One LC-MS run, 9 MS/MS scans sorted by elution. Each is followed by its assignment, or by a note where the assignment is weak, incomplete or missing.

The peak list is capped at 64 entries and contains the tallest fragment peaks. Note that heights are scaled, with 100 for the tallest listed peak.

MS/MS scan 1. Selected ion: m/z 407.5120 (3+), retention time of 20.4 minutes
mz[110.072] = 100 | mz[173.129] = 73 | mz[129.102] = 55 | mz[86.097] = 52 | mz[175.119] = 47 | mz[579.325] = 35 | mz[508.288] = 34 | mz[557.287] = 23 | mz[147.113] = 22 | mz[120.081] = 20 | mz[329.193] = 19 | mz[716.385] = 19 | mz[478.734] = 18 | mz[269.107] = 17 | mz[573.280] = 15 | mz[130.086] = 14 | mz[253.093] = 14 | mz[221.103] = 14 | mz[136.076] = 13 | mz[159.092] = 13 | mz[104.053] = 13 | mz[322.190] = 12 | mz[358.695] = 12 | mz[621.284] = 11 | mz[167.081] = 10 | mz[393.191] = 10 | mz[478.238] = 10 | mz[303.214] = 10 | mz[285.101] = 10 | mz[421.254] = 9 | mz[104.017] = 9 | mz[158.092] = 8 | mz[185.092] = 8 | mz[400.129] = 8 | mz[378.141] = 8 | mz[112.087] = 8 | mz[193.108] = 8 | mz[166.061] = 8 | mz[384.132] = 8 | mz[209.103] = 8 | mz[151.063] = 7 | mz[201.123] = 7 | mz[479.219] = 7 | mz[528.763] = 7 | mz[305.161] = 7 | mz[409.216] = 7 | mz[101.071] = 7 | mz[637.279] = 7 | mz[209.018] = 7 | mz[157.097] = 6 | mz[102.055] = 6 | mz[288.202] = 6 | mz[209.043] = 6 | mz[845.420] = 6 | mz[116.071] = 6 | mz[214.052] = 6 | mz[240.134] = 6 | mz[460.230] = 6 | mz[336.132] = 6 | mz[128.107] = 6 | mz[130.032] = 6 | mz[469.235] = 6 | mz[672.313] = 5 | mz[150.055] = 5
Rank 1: unassigned

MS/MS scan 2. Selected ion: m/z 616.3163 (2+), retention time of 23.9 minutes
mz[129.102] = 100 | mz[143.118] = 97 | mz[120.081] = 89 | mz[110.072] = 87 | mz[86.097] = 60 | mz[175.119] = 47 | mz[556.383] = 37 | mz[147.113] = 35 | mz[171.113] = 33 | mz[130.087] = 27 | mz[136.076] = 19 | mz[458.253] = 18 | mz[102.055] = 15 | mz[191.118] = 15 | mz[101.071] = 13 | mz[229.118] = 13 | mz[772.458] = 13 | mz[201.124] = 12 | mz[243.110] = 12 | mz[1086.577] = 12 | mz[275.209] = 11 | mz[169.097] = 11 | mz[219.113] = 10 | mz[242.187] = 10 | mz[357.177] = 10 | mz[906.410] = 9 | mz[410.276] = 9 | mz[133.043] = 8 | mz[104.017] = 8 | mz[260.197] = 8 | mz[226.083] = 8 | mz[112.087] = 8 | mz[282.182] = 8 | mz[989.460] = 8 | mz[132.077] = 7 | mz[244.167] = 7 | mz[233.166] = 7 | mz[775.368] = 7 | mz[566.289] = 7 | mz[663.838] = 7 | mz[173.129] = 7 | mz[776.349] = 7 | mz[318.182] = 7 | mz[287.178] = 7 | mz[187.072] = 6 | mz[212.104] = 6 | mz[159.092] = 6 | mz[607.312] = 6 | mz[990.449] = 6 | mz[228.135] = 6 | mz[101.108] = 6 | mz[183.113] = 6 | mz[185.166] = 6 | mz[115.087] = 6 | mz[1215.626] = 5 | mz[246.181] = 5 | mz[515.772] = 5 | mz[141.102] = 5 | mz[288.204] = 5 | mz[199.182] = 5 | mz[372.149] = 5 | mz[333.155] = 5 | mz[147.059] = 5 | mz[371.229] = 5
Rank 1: TVAVSYTYTAR (very weak, 30%) or something else (moderate, 70%)
Fragment matches:
112.087	immonium R-NH3
136.076	immonium Y
173.129	a2
175.119	y1
183.113	b2-H2O
201.124	b2
244.167	a3
371.229	b4
458.253	b5
607.312	precursor-H2O^2

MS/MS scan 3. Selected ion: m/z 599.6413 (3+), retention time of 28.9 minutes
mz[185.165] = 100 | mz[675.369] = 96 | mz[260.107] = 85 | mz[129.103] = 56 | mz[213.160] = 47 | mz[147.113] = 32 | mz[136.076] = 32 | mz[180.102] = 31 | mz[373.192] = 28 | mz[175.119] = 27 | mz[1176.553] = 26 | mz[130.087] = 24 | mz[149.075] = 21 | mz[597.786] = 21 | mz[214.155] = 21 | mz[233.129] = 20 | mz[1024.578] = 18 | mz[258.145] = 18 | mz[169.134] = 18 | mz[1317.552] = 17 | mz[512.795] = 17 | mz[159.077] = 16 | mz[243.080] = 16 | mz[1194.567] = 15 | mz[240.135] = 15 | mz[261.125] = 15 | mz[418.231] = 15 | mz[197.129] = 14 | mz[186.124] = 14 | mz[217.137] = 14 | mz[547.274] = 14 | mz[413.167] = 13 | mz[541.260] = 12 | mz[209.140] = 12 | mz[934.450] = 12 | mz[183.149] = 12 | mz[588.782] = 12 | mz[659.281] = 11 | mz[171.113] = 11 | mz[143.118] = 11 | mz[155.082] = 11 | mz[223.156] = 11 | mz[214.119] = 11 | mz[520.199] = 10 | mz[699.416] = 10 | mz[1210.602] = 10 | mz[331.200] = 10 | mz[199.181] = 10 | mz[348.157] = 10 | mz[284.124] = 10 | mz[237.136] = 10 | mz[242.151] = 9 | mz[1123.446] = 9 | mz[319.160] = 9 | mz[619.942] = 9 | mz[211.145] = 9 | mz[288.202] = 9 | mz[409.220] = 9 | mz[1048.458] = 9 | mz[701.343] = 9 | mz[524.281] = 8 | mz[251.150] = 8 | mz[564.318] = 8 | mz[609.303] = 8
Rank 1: unassigned

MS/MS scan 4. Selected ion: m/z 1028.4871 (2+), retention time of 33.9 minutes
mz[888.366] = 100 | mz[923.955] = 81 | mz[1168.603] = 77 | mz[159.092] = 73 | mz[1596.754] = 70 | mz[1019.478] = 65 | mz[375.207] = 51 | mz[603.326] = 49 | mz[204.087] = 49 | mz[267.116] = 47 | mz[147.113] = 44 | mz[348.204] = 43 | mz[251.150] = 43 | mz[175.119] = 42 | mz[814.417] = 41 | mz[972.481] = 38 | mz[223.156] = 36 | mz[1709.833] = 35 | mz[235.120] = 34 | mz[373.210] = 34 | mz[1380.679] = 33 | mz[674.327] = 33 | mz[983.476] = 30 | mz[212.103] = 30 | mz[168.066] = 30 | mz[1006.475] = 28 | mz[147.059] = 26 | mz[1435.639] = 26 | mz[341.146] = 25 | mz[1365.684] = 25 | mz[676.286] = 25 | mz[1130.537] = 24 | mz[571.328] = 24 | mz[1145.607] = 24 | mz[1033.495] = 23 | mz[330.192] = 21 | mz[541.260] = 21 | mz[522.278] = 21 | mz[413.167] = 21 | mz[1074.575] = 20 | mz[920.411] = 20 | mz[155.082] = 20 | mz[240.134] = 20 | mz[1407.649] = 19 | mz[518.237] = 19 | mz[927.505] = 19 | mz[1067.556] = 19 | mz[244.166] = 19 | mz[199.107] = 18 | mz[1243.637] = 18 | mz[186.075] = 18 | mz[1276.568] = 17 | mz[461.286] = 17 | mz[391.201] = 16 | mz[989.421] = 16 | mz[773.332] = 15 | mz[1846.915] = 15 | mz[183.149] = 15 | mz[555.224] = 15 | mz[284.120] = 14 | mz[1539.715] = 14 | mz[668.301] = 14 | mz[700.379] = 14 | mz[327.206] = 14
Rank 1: VELFYKDDSLGDPEWSR (very weak, 35%) or something else (moderate, 65%)
Fragment matches:
159.092	immonium W
175.119	y1
674.327	y5
1019.478	precursor-H2O^2
1276.568	y11

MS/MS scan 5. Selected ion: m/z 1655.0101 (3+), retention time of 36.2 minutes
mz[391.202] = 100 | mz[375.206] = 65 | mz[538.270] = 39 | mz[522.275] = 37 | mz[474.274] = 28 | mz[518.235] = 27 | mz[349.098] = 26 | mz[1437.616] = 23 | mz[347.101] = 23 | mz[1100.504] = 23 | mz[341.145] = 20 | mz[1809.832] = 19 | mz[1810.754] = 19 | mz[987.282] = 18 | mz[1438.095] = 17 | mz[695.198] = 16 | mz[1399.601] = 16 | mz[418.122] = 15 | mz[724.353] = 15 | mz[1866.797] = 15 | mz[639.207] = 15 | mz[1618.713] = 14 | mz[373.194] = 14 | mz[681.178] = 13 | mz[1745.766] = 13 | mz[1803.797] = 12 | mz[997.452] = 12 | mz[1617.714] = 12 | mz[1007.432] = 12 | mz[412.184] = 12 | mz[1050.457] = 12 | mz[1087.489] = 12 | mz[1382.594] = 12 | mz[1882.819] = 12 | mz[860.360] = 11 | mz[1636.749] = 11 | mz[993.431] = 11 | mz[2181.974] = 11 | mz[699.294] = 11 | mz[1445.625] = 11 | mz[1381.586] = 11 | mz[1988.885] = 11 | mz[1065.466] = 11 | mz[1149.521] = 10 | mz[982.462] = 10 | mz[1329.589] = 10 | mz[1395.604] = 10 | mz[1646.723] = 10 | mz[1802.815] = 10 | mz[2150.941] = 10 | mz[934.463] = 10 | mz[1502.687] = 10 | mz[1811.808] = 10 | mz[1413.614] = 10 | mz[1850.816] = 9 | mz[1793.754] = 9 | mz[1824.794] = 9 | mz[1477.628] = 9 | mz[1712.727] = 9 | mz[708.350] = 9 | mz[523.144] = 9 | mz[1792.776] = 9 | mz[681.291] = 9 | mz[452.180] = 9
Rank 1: unassigned

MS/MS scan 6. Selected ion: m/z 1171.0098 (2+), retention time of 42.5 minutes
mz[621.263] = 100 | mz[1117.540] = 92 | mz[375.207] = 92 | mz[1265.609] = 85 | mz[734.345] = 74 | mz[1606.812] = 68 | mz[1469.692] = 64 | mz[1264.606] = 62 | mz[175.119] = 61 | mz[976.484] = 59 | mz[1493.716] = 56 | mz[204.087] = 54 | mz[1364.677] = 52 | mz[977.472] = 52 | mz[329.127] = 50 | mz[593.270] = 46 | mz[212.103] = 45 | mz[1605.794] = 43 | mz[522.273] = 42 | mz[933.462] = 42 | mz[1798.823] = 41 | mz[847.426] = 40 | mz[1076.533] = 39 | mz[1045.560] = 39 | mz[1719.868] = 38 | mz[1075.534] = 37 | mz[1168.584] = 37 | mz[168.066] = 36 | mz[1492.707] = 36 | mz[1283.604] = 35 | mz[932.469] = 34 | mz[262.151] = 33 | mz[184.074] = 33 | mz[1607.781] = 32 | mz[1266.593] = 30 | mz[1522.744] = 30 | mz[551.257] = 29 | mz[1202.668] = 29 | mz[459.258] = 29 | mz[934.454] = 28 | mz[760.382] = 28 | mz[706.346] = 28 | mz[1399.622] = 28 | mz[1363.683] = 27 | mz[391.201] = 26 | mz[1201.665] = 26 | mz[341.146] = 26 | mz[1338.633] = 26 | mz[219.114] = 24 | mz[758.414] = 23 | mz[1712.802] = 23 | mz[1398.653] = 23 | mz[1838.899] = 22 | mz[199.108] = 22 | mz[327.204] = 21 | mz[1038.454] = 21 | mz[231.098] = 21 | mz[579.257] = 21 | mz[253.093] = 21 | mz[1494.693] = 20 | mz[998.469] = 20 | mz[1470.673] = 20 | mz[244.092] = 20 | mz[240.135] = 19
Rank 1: no reliable match

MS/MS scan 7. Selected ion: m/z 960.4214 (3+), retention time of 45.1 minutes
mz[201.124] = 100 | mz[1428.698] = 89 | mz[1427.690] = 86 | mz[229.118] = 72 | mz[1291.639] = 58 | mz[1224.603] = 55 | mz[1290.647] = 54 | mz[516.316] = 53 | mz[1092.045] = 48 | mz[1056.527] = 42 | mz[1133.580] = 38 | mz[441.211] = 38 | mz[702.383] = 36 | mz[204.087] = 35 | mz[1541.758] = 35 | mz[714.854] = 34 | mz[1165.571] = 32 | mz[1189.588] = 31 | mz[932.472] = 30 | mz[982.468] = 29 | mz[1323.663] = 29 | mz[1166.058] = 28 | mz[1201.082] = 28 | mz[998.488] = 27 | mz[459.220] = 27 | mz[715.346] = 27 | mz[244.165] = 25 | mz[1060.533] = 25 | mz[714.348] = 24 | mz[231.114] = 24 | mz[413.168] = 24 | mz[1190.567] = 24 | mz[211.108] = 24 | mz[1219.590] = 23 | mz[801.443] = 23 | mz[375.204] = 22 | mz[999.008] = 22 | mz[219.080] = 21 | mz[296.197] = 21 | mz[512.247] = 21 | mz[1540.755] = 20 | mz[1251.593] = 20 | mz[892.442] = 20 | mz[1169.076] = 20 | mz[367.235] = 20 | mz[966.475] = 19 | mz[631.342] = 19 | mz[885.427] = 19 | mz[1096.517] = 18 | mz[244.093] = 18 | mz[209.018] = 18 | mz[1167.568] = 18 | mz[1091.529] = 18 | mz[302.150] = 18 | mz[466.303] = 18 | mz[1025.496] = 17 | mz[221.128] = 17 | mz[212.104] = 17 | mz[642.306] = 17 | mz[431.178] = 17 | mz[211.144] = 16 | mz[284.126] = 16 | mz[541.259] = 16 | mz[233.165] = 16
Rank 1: unidentified

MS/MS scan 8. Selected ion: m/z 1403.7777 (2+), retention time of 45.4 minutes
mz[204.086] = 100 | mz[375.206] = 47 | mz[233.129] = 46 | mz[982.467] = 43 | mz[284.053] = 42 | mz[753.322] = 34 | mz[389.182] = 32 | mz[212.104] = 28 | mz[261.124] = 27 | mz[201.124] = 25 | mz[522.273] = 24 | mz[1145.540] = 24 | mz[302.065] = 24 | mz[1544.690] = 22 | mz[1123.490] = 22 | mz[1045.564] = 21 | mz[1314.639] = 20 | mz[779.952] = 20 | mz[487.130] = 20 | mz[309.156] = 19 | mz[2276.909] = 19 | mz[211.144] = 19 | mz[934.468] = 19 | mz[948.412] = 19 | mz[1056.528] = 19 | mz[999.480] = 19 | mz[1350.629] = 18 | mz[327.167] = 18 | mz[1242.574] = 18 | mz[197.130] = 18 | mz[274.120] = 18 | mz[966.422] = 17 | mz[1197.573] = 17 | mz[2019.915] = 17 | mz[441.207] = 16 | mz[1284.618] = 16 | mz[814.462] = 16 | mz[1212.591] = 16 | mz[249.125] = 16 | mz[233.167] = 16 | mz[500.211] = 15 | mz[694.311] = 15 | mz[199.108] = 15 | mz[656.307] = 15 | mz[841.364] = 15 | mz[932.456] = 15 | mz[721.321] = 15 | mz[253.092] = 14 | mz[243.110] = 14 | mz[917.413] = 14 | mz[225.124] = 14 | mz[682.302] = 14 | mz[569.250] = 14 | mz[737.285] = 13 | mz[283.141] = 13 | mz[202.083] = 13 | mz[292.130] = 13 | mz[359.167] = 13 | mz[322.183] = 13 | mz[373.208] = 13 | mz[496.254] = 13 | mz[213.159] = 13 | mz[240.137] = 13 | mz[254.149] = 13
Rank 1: unassigned

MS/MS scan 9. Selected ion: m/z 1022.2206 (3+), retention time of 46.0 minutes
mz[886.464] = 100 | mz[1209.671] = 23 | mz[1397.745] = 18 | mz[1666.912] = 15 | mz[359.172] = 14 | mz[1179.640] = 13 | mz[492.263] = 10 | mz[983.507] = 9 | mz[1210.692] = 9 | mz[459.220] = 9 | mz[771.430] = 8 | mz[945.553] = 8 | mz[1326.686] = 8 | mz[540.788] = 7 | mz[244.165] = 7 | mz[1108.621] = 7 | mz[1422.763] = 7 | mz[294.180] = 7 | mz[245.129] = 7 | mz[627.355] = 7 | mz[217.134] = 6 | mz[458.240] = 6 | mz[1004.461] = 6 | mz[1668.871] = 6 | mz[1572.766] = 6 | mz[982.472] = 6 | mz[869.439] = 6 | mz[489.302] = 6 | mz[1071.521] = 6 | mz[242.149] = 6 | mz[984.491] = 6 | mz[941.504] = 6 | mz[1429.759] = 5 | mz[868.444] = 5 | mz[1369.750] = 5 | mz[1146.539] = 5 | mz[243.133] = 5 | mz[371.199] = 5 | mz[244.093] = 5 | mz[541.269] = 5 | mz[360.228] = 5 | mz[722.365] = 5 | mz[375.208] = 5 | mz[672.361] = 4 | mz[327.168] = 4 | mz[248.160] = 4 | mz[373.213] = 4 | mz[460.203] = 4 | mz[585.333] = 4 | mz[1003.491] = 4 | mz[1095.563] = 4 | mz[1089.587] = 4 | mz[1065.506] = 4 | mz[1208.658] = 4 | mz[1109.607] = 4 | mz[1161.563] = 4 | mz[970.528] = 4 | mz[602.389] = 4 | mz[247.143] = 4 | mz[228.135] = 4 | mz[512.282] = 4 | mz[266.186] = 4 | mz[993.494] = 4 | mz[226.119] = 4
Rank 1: no confident match

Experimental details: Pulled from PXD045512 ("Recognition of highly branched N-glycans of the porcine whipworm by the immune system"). Sample organism: Trichuris suis. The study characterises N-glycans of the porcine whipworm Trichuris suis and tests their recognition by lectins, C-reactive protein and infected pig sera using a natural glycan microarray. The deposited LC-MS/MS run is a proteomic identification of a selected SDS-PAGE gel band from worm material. Proteins were subjected to digestion with trypsin. MS/MS acquired on Q Exactive.